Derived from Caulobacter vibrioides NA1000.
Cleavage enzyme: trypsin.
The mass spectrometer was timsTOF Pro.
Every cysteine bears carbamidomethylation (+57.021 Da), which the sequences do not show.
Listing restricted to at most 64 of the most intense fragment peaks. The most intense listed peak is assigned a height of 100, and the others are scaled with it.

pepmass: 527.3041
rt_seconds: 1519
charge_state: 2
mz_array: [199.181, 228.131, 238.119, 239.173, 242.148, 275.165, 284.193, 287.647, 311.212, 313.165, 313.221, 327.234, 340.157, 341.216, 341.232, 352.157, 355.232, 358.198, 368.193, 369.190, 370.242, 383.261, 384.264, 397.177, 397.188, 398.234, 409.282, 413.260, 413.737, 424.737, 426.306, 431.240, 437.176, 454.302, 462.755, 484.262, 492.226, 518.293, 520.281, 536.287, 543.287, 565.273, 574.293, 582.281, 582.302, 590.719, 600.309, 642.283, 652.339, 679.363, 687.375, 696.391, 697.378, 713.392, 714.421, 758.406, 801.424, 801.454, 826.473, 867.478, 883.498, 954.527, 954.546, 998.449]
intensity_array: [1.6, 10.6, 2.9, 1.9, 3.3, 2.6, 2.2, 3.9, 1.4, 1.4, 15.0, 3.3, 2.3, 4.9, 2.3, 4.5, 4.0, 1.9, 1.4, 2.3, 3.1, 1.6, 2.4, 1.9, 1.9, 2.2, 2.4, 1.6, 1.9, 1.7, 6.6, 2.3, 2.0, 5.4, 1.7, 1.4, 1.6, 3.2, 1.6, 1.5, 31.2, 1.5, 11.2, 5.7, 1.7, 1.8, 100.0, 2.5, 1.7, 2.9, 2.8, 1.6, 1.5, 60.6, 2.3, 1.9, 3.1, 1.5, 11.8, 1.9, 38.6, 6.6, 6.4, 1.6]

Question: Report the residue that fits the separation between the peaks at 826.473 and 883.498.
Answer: The match is glycine (G): gap 57.025, residue mass 57.021.

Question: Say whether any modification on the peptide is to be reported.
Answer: No modification to report.

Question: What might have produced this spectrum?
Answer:
1) VAGLLGPNGAGK, 0.99

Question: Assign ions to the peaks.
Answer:
ion	m/z
b(3)	228.131
int. AGL	242.148
a(4)	313.221
b(4)	341.216
int. AGLL	355.232
y(9)++	413.737
a(5)	426.306
b(5)	454.302
precursor-H2O++	518.293
y(6)	543.287
y(7)	600.309
y(8)	713.392
y(9)	826.473
y(10)	883.498
y(11)	954.546